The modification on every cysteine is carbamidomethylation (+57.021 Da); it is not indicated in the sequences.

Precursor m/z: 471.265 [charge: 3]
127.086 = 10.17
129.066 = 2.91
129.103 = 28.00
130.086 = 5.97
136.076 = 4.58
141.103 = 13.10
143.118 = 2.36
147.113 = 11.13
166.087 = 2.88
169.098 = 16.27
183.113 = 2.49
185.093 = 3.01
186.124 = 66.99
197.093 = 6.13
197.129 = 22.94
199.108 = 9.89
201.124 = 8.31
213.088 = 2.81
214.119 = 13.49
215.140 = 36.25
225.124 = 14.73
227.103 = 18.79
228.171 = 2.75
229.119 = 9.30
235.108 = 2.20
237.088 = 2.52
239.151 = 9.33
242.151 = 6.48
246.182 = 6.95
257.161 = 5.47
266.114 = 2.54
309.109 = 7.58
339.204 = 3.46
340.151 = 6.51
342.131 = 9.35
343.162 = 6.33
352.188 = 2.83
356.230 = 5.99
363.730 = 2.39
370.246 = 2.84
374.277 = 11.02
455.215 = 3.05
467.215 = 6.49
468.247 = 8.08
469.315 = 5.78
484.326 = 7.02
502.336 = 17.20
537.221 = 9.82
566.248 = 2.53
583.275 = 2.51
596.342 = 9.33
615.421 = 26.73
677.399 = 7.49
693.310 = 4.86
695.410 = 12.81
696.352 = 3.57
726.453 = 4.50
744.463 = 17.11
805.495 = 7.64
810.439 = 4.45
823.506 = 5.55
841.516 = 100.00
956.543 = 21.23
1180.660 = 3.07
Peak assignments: y1 at 147.113; y2 at 246.182; y3 at 374.277; y4 at 502.336; y5 at 615.421; y6 at 744.463; y7 at 841.516; y8 at 956.543; b2 at 214.119; b3 at 343.162; y1-H2O at 129.103; y1-NH3 at 130.086; y2-H2O at 228.171; y4-H2O at 484.326; y6-H2O at 726.453; y6-H2O(2+) at 363.730; y7-H2O at 823.506; y10-H2O at 1180.660; b2-NH3 at 197.093; a2 at 186.124; internal DP-CO at 185.093; internal PE-CO at 199.108; internal VE-CO at 201.124; internal DP at 213.088; internal PE at 227.103; internal VE at 229.119; internal IQ at 242.151; internal QK at 257.161; internal DPE at 342.131; internal QKV at 356.230; internal IQK at 370.246; internal EIDP at 455.215; internal PEIQ at 468.247; internal IQKV at 469.315; internal PEIQK at 596.342; internal PEIQKV at 695.410
Top candidate: NVEIDPEIQKVK, 0.99
Modifications: none
Molecular formula: C62H106N16O21
Theoretical neutral mass: 1410.7718 Da
Share of listed intensity explained: 69%
Bond coverage: 10 of 11
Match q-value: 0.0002
Species: Homo sapiens
Measured neutral mass: 1410.773 Da
Termini: one end was not made by the enzyme

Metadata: Sample from Caenorhabditis elegans. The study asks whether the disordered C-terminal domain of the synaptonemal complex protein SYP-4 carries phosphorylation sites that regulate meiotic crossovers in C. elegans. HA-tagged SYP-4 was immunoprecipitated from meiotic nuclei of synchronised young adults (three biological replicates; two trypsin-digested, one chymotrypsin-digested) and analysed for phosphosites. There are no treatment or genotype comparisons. Conditions of this sample: strain: syp-4::ha(ie29); gfp::cosa-1(meIs8); genotype: HA-tagged SYP-4, GFP-tagged COSA-1; material: meiotic nuclei from germline; time: young adult (48 hours after L1); medium: peptone-enriched nematode growth medium with E. coli OP50; treatment: bait: anti-HA antibody (SYP-4::HA); extract: anti-HA immunoprecipitation, in-gel digestion. Protease: chymotrypsin.